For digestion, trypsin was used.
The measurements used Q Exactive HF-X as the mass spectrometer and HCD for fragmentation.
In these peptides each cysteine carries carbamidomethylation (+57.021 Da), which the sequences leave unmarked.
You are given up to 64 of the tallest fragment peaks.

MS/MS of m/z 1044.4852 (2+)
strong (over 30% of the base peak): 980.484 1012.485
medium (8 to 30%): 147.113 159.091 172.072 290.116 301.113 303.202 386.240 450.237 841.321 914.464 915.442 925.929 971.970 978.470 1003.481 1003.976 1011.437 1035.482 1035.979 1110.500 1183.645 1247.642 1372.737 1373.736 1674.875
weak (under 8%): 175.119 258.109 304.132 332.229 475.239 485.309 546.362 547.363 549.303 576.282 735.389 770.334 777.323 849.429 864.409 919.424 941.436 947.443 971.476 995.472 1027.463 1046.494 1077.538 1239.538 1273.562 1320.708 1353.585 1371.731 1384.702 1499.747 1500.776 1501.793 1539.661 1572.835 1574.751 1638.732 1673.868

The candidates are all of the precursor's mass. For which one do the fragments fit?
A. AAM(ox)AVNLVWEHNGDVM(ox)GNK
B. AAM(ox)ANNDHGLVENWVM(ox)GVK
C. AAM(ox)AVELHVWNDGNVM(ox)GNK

B, sequence AAM(ox)ANNDHGLVENWVM(ox)GVK.

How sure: 99%
Peaks accounted for:
| m/z | ion |
|---|---|
| 147.113 | y1+ +K |
| 303.202 | y3+ +GV |
| 450.237 | y4+ +M(ox) |
| 549.303 | y5+ +V |
| 735.389 | y6+ +W |
| 849.429 | y7+ +N |
| 978.470 | y8+ +E |
| 1077.538 | y9+ +V |
| 1247.642 | y11+ +GL |
| 1384.702 | y12+ +H |
| 864.409 | y15++ +NND |
| 290.116 | b3+ +AAM(ox) |
| 841.321 | b8+ |
| 1011.437 | b10+ +GL |
| 1110.500 | b11+ +V |
| 1239.538 | b12+ +E |
| 1353.585 | b13+ +N |
| 1539.661 | b14+ +W |
| 770.334 | b14++ |
| 1638.732 | b15+ +V |
| 386.240 | y4-CH4SO+ |
| 485.309 | y5-CH4SO+ |
| 1183.645 | y11-CH4SO+ |
| 1320.708 | y12-CH4SO+ |
| 777.323 | b8-CH4SO+ |
| 1046.494 | b11-CH4SO+ |
| 1012.485 | precursor-CH4SO++ |
| 1035.482 | precursor-H2O++ |
| 1035.979 | precursor-NH3++ |
| 304.132 | int. VM(ox)G |
| 159.091 | W immonium |